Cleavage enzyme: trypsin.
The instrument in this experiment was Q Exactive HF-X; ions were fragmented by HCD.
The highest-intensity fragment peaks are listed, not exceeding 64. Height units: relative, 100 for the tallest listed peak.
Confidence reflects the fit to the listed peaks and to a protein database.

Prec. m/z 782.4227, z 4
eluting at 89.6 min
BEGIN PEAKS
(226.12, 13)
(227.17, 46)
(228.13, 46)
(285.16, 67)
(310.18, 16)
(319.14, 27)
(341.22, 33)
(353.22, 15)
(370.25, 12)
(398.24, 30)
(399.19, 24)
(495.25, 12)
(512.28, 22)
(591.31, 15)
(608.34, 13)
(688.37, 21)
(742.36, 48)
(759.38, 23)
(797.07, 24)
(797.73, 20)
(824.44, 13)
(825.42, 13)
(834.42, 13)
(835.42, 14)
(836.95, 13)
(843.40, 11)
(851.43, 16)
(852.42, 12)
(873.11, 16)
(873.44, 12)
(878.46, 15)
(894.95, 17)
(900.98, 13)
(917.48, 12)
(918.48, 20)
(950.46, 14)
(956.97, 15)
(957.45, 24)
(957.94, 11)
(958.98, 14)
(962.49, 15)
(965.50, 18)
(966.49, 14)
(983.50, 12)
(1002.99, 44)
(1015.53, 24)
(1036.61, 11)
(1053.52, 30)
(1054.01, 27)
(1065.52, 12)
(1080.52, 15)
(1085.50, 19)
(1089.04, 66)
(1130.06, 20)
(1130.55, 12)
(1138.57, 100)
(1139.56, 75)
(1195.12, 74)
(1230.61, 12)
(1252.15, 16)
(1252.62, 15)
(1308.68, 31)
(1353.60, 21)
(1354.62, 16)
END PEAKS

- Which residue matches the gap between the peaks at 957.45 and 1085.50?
  The two peaks differ by 128.05; this matches glutamine (Q), residue mass 128.06.

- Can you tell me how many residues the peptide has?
  It contains 28 residues.

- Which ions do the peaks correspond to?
  227.17 -> b2; 228.13 -> internal LN; 285.16 -> internal LNG; 310.18 -> y2; 341.22 -> b3; 370.25 -> a4; 398.24 -> b4; 608.34 -> b6-NH3; 742.36 -> y6; 759.38 -> y20+++; 797.07 -> y21+++; 843.40 -> y7; 957.45 -> y8; 1002.99 -> y17++; 1053.52 -> y18++; 1080.52 -> y19-NH3++; 1085.50 -> y9; 1089.04 -> y19++; 1130.06 -> y20-NH3++; 1138.57 -> y20++; 1195.12 -> y21++; 1308.68 -> y23++; 1353.60 -> y11

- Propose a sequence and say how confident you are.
  LLNGINIIVATPGRLLDHMQNTPGFMYK
Certainty: almost certain, 99%
Runners-up: -

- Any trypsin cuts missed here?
  Count: 1. Location: after R14.